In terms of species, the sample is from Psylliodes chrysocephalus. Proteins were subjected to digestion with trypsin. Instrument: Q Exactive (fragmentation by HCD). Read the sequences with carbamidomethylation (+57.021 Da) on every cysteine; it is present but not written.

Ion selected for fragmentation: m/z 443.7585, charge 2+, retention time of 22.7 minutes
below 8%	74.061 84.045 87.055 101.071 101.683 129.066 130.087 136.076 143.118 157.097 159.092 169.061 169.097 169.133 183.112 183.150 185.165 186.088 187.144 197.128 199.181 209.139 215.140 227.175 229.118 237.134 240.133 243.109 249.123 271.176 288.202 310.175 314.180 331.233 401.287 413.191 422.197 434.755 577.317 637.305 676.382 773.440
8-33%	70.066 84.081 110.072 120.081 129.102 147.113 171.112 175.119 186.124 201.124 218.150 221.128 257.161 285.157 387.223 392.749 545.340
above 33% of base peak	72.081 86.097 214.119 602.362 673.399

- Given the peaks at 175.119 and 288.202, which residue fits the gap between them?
  A residue mass of 113.084, that of leucine or isoleucine (L/I), matches the observed gap of 113.083.

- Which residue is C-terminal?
  Arginine, symbol R.

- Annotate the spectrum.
  175.12 → y(1) +R
288.20 → y(2) +L
401.29 → y(3) +I
545.34 → y(5) +GS
602.36 → y(6) +G
673.40 → y(7) +A
214.12 → b(3) +GGV
285.16 → b(4) +A
271.18 → y(2)-NH3
87.06 → a(2)
186.12 → a(3)
257.16 → a(4)
434.76 → prec-H2O++
101.07 → int. AG-CO
129.07 → int. AG
129.10 → int. GV-CO
143.12 → int. VA-CO
157.10 → int. GV
171.11 → int. VA
183.11 → int. SI-H2O
186.09 → int. AGG
199.18 → int. IL-CO
201.12 → int. SI
227.18 → int. IL
72.08 → Imm-V
86.10 → Imm-L/I

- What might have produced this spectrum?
  * GGVAGGSILR, 99%

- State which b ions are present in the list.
  b3 and b4.

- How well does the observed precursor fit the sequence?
  Against the calculated m/z of 443.7589, the error is -0.9 ppm.

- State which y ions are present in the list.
  y1, y2, y3, y5, y6 and y7.

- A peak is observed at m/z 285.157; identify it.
  What appears at m/z 285.157 is b(4), namely the first 4 residues (GGVA), charge 1+.